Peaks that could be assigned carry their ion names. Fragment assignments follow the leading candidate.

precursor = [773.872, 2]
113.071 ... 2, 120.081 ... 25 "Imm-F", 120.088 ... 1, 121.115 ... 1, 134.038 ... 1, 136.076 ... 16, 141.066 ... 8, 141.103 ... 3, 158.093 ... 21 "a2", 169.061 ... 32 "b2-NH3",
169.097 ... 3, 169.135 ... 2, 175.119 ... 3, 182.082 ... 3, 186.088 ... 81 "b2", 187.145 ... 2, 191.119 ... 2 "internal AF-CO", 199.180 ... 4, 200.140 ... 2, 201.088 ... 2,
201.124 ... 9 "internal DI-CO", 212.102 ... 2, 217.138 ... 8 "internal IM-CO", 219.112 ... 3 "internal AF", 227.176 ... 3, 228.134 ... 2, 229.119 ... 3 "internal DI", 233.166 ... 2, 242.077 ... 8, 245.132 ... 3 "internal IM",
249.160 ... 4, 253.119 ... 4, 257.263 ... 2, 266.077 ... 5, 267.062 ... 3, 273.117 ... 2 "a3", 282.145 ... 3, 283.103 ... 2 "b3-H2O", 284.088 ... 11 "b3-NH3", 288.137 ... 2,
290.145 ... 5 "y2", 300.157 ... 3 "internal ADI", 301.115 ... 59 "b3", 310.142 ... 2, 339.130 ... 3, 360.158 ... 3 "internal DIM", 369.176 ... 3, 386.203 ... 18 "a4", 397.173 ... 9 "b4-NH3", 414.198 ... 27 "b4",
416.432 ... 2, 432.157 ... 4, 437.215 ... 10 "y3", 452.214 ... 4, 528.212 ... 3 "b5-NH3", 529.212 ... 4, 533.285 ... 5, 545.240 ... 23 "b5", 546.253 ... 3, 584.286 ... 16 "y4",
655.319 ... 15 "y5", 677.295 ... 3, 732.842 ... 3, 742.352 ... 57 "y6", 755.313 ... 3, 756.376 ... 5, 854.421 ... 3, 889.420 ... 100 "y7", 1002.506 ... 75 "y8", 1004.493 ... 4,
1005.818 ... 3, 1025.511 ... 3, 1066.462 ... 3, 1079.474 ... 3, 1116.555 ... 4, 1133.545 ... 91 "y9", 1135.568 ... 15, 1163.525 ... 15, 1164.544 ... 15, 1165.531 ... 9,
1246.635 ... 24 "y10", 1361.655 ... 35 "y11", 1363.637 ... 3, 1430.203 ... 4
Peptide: NADIMLFSAFFRD - 99%
Chemical formula: C71H103N17O20S | Calculated monoisotopic mass: 1545.7286 Da | Share of listed intensity explained: 78% | Order not fixed by the main ion series: N1-A2, R12-D13

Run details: Recorded for this sample: organism: Helicobacter pylori. Enzymatic digestion was performed using trypsin.